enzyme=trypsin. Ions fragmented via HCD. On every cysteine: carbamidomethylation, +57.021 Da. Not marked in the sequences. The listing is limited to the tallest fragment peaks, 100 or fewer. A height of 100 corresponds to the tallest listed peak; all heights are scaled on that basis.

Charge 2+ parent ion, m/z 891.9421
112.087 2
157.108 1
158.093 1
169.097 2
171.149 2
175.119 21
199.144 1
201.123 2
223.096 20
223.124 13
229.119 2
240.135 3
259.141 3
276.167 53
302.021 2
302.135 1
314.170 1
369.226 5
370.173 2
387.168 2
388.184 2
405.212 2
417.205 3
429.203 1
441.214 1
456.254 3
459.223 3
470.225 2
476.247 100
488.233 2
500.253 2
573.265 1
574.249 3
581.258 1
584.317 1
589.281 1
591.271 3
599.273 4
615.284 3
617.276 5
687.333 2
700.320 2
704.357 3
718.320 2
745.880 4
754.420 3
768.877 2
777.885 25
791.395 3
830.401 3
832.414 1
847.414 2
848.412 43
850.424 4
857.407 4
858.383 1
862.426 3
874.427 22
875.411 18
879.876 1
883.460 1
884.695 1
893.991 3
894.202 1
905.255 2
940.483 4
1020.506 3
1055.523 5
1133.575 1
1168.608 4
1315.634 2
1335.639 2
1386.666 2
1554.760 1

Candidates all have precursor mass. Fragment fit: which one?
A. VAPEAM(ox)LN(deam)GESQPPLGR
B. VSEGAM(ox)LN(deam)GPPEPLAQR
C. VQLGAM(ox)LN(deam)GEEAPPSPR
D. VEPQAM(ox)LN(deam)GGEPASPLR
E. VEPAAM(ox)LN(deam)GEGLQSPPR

E, VEPAAM(ox)LN(deam)GEGLQSPPR. A count of matched b and y ions gives 9 for A, 1 for B, 3 for C, 5 for D and 15 for E.

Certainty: 99%
Peak labels: immonium R-17 = 112.087; y1-18 = 157.108; y1-17 = 158.093; y1 = 175.119; a2 = 201.123; b2 = 229.119; y3 = 369.226; y4 = 456.254; y5 = 584.317; b6 = 615.284; y15-64(2+) = 745.880; y7 = 754.420; y15-18(2+) = 768.877; y15(2+) = 777.885; y8 = 883.460; y9 = 940.483; y10 = 1055.523; y11 = 1168.608; y12 = 1315.634; y13 = 1386.666; y15 = 1554.760